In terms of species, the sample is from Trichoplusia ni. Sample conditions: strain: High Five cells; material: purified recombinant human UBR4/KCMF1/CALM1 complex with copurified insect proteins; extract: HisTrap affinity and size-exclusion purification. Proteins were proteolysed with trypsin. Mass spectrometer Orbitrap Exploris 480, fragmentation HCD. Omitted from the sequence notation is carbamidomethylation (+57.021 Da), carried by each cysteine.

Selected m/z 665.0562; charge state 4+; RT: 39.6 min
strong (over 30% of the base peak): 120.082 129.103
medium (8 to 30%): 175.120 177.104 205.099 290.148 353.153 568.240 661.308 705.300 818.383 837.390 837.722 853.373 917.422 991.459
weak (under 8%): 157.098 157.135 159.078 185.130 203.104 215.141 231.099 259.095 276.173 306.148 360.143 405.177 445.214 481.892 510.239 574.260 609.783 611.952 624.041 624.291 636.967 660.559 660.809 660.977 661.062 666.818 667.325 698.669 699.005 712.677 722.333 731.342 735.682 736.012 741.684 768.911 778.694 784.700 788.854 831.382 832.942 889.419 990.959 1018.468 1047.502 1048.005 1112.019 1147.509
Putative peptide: FGTEELFKEDEGKEEAIHYDDR
Conf.: high, 99%
Other contenders: -
Formula: C116H169N29O43
Calculated monoisotopic mass: 2656.1929 Da
Source protein: Chromodomain-helicase-DNA-binding protein Mi-2 homolog isoform X1 (LOC113504594, A0A7E5WPT3)
Protein positions: 1226-1247
Organism: Trichoplusia ni
Marked peaks: y1 +R at 175.120 | y2 +D at 290.148 | y3 +D at 405.177 | y4 +Y at 568.240 | y5 +H at 705.300 | y5(2+) at 353.153 | y6 +I at 818.383 | y7 +A at 889.419 | y7(2+) at 445.214 | y8 +E at 1018.468 | y9 +E at 1147.509 | y9(2+) at 574.260 | y11(2+) +GK at 666.818 | y12(2+) +E at 731.342 | y13(2+) +D at 788.854 | y14(2+) +E at 853.373 | y15(2+) +K at 917.422 | y15(3+) at 611.952 | y16(2+) +F at 990.959 | y16(3+) at 660.977 | y17(2+) +L at 1047.502 | y17(3+) at 698.669 | y18(2+) +E at 1112.019 | y18(3+) at 741.684 | y19(3+) +E at 784.700 | y21(3+) +GT at 837.390 | b2 +FG at 205.099 | b3 +T at 306.148 | y12-H2O(2+) at 722.333 | a2 at 177.104 | precursor-H2O(4+) at 660.559 | precursor-NH3(4+) at 660.809 | int(AI-CO) at 157.135 | int(GT) at 159.078 | int(AI) at 185.130 | int(TE-CO) at 203.104 | int(TE) at 231.099 | int(EE) at 259.095 | int(FK) at 276.173 | int(TEE) at 360.143 | Imm-F at 120.082 | precursor-NH3(4+) iso1 at 661.062 | precursor-NH3(4+) iso2 at 661.308 | y11(2+) iso1 at 667.325 | y17(3+) iso1 at 699.005 | y21(3+) iso1 at 837.722 | y16(2+) iso1 at 991.459 | y17(2+) iso1 at 1048.005